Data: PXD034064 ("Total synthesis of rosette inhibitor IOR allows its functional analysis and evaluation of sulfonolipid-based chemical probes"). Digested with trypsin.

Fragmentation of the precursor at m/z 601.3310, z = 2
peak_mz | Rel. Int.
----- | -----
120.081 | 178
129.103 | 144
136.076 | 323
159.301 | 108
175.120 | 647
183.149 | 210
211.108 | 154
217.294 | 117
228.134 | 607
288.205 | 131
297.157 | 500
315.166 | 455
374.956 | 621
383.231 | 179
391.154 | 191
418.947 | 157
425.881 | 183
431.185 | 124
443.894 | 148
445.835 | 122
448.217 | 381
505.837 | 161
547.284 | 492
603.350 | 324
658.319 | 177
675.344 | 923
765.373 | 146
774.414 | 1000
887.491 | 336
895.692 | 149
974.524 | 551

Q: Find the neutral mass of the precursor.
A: The value is 1200.647 Da, the product of (m/z − 1.00728) and 2.

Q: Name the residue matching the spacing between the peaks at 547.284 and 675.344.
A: Gap of 128.060 observed, consistent with residue mass 128.059 for glutamine (Q).

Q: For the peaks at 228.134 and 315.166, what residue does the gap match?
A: The observed gap, 87.032, agrees with the residue mass of serine (S), 87.032.

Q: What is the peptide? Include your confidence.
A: {"LNSLVQVGSER": "99%"}

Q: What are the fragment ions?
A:
175.120 y1
211.108 b2-NH3
228.134 b2
297.157 b3-H2O
315.166 b3
431.185 y4-NH3
448.217 y4
547.284 y5
658.319 y6-NH3
675.344 y6
774.414 y7
887.491 y8
974.524 y9

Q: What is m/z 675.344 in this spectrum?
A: At m/z 675.344: y6, corresponding to the last 6 residues (QVGSER), charge 1+.

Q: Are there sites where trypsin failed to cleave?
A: The peptide contains none.

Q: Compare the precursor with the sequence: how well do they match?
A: The deviation from the calculated m/z of 601.3304 is +1.0 ppm.